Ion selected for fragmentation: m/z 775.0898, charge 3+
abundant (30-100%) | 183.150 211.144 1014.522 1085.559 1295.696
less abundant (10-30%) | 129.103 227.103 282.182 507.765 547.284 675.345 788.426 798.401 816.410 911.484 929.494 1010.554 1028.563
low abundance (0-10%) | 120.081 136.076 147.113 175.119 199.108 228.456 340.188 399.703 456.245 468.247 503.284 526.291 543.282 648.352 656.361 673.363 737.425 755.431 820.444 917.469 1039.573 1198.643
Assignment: SSVKTPESIVPIAPELQPSTSR
Confidence: 0.99
Other candidates: none
Theoretical neutral mass: 2322.2431 Da; Mass error: +1.9 ppm; Cleavages seen: 12 of 21; Observed mass: 2322.248 Da; Order not fixed by the main ion series: S1-T5, P6-S8, P18-S21
Fragment matches:
* 1014.522 = y9
* 1295.696 = y12
* 183.150 = int PI-CO
* 1085.559 = y10
* 211.144 = int PI
* 547.284 = y5
* 282.182 = int PIA
* 1028.563 = b10
* 929.494 = b9
* 816.410 = b8
* 507.765 = y9^2
* 798.401 = b8-H2O
* 788.426 = y7
* 227.103 = int PE
* 911.484 = b9-H2O
* 675.345 = y6
* 1010.554 = b10-H2O
* 503.284 = b5
* 648.352 = y12^2
* 543.282 = y10^2
* 1198.643 = y11
* 917.469 = y8
* 456.245 = b9-H2O^2
* 468.247 = int PELQ
* 175.119 = y1
* 340.188 = int PEL
* 199.108 = int TP
* 399.703 = b8-H2O^2
* 526.291 = int PESIV

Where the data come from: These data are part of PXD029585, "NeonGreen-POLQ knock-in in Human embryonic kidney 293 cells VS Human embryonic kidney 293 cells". Source species: Homo sapiens. Conditions of this sample: strain: HEK-293T; material: nuclear extract; extract: mNeonGreen-Trap immunoprecipitation. The sample was digested using trypsin. Tandem mass spectra were obtained on Orbitrap Exploris 480 by means of HCD fragmentation.